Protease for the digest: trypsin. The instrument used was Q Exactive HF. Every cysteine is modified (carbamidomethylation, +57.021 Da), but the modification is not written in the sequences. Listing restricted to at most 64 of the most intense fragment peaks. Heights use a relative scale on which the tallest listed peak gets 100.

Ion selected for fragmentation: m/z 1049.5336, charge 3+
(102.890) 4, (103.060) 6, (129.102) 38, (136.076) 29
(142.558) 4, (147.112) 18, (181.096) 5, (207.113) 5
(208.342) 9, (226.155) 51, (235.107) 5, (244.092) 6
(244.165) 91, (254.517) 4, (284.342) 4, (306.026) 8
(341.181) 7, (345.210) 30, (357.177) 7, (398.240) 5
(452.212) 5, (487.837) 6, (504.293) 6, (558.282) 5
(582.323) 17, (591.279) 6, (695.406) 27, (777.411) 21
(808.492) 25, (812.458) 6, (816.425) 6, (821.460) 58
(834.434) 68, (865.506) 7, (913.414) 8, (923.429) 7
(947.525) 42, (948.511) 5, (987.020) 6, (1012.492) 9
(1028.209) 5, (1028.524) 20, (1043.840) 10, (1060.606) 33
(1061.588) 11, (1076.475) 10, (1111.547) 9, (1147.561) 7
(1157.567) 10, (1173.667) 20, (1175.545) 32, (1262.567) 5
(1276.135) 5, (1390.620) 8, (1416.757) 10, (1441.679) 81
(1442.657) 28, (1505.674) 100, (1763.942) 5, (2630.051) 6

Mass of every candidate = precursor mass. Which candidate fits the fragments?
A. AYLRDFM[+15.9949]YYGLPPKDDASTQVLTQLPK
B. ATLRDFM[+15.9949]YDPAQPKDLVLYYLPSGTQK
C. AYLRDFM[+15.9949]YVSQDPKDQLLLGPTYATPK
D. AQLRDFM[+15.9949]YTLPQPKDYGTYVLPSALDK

The answer is C, AYLRDFM[+15.9949]YVSQDPKDQLLLGPTYATPK. The b and y ion matches total 6 for A, 1 for B, 19 for C and 2 for D.

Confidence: 99%
Matched peaks: {"129.102": "y(1)-H2O", "136.076": "Y immonium", "147.112": "y(1)", "207.113": "a(2)", "226.155": "y(2)-H2O", "235.107": "b(2)", "244.092": "int QD", "244.165": "y(2)", "341.181": "int DPK", "345.210": "y(3)", "357.177": "int DQL", "398.240": "y(4)-H2O", "504.293": "b(4)", "582.323": "int PKDQL", "695.406": "int PKDQLL", "777.411": "y(7)", "812.458": "y(15)-H2O^2", "816.425": "y(8)-H2O", "821.460": "y(15)^2", "834.434": "y(8)", "913.414": "b(7)", "923.429": "b(15)^2", "947.525": "y(9)", "1043.840": "p-NH3^3", "1060.606": "y(10)", "1076.475": "b(8)", "1111.547": "b(9)-CH4SO", "1147.561": "a(9)", "1157.567": "b(9)-H2O", "1173.667": "y(11)", "1175.545": "b(9)", "1262.567": "b(10)", "1276.135": "b(22)-NH3^2", "1390.620": "b(11)", "1416.757": "y(13)", "1505.674": "b(12)"}